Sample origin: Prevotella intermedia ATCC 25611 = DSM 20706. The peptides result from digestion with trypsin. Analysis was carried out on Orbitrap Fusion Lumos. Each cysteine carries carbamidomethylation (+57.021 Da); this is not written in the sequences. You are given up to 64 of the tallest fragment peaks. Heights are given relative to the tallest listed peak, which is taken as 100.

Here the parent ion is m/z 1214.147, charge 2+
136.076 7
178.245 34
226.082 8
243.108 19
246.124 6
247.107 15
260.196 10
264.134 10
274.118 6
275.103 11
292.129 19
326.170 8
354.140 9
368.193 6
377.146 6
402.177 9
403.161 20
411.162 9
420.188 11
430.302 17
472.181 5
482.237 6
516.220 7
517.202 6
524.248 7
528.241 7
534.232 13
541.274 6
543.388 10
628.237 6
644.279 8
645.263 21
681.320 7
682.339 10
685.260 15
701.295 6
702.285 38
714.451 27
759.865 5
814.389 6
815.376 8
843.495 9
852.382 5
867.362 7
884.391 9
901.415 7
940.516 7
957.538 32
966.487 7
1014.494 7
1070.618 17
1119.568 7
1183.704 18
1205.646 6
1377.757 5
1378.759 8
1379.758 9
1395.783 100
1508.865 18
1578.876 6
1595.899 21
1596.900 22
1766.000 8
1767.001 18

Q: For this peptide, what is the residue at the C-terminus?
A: K (lysine).

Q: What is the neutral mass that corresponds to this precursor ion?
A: Mass (neutral) 2426.279 Da, computed as (m/z − 1.00728) × 2.

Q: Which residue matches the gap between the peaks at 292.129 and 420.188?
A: Subtraction gives 128.059, which matches the residue mass of glutamine (Q) (128.059).

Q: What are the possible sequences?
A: QYQNQGLSLPDLINEGNLGLIK
Match probability: 99%

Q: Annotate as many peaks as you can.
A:
m/z 260.20: y2 +IK
m/z 430.30: y4 +GL
m/z 543.39: y5 +L
m/z 714.45: y7 +GN
m/z 843.50: y8 +E
m/z 957.54: y9 +N
m/z 1070.62: y10 +I
m/z 1183.70: y11 +L
m/z 1395.78: y13 +PD
m/z 1508.87: y14 +L
m/z 1595.90: y15 +S
m/z 1766.00: y17 +GL
m/z 292.13: b2 +QY
m/z 420.19: b3 +Q
m/z 534.23: b4 +N
m/z 940.52: y9-NH3
m/z 1378.76: y13-NH3
m/z 1578.88: y15-NH3
m/z 274.12: b2-H2O
m/z 275.10: b2-NH3
m/z 402.18: b3-H2O
m/z 403.16: b3-NH3
m/z 516.22: b4-H2O
m/z 517.20: b4-NH3
m/z 644.28: b5-H2O
m/z 645.26: b5-NH3
m/z 701.30: b6-H2O
m/z 702.29: b6-NH3
m/z 814.39: b7-H2O
m/z 815.38: b7-NH3
m/z 901.42: b8-H2O
m/z 1014.49: b9-H2O
m/z 264.13: a2
m/z 243.11: internal QN
m/z 326.17: internal LPD
m/z 682.34: internal PDLINE
m/z 136.08: immonium Y
m/z 1379.76: y13-NH3 isotope
m/z 1596.90: y15 isotope

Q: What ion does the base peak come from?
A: The peak at m/z 1395.783 is assigned to y13, which represents the last 13 residues (PDLINEGNLGLIK), charge 1+.